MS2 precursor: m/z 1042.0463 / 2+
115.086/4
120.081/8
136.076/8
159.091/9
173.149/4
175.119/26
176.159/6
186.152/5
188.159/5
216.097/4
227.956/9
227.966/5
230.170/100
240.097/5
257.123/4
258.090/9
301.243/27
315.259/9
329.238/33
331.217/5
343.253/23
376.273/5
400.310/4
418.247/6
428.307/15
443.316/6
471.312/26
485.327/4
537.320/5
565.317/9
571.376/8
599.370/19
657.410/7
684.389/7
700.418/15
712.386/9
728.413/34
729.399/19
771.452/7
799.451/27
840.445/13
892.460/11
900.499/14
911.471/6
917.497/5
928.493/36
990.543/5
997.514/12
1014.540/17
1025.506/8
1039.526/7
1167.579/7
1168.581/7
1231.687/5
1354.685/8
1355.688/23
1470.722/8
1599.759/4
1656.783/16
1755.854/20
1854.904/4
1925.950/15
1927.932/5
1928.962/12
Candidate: [TMT6plex]-VVGEDYFQQWNTVLR
Posterior probability: 0.99
Alternatives: n/a
Elemental formula: C93[13C]4H144N23[15N]O27 | Precursor mass error: +2.1 ppm | Share of listed intensity explained: 36% | Bond coverage: 8 of 14 | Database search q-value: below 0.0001 | Stretches of unproven order: E4-D5, Q9-L14
Peak labels: y1+ 175.119; y10+ 1354.685; b1+ 329.238; b2+ 428.307; b3+ 485.327; b5+ 729.399; b6+ 892.460; b7+ 1039.526; b8+ 1167.579; a1+ 301.243; a2+ 400.310; imm(F) 120.081; imm(Y) 136.076; imm(W) 159.091; intact tag 230.170; b8+ isotope 1168.581

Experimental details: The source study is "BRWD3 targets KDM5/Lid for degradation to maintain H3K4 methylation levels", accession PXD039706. The biological source of the sample is Drosophila melanogaster. Conditions of this sample: material: embryos; time: 18-24 h after egg laying; extract: anti-HA immunoprecipitation; mixed conditions: BRWD3-HA IP and Oregon-R control IP, 3 replicates each. Protein cleavage by trypsin. Run on Orbitrap Fusion, fragmented with HCD.